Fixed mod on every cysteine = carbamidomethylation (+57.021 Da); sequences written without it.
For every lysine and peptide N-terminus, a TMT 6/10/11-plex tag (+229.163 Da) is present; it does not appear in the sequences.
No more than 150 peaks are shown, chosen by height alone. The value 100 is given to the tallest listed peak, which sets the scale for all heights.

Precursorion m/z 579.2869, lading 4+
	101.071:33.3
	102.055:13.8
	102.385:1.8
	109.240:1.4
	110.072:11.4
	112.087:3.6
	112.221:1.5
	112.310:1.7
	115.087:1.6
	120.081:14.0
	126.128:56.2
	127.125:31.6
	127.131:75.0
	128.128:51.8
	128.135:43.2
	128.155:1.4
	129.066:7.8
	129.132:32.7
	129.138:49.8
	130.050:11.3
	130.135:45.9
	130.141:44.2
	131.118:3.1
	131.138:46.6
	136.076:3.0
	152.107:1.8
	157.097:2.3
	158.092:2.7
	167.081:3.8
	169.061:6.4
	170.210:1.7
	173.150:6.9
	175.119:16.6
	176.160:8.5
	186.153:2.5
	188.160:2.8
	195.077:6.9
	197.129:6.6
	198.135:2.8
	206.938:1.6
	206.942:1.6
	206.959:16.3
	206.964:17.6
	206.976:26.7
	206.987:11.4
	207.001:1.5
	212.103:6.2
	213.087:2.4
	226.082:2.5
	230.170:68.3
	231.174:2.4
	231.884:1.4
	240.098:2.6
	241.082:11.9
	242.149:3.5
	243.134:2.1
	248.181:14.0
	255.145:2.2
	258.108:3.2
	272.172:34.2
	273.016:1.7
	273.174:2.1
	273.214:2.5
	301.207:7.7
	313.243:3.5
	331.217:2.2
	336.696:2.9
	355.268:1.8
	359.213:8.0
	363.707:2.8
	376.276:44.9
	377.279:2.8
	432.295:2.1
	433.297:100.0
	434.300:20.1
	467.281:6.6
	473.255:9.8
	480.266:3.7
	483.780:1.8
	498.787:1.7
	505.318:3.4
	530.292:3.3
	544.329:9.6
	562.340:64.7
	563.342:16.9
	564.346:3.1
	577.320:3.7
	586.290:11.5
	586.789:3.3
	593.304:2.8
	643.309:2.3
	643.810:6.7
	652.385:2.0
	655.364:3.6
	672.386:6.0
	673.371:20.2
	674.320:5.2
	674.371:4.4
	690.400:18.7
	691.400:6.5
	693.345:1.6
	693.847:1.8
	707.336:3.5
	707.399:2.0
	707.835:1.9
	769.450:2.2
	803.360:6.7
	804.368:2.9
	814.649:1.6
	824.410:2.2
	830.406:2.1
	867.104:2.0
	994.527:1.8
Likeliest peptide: ENPRNFS[Phospho]DNQLQEGK
Probability: 99%
Mods: phosphorylation on S7
Precursor error: +1.2 ppm
Matched intensity: 74%
From protein: Transgelin-2 (TAGLN2, P37802)
Residues: 157-171
Observed mass: 2313.118 Da
Order taken from the database: P3-R4, N5-L11
Fragment annotation: y(2) (433.297); reporter ion (127.131); intact tag (230.170); y(3) (562.340); reporter ion (126.128); reporter ion (128.128); reporter ion (129.138); reporter ion (131.138); reporter ion (130.135); y(1) (376.276); reporter ion (130.141); reporter ion (128.135); imm Q (101.071); reporter ion (129.132); reporter ion (127.125); y(4)-NH3 (673.371); y(2) 13C (434.300); y(4) (690.400); y(3) 13C (563.342); imm F (120.081); imm E (102.055); b(8)-H3PO4++ (586.290); b(2) (473.255); y(3)-H2O (544.329); b(1) (359.213); y(4) 13C (691.400); internal NP (212.103); y(4)-H2O (672.386); y(4)-NH3 13C (674.371); imm R-NH3 (112.087); internal QL (242.149); b(10)-H3PO4++ (707.336); b(8)-H3PO4++ 13C (586.789); internal QE (258.108); y(3) 13C2 (564.346); y(4)-H2O++ (336.696); y(1) 13C (377.279); b(4)++ (363.707); internal QE-H2O (240.098); intact tag 13C (231.174); b(9)-H3PO4++ (643.309); a(1) (331.217); b(10)-H3PO4++ 13C (707.835)

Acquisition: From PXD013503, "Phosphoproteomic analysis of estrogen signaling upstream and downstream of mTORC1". The sample material stems from Homo sapiens. Conditions of this sample: strain: MCF-7; material: cells; mixed conditions: estrogen; estrogen plus rapamycin. The spectra were recorded on Q Exactive.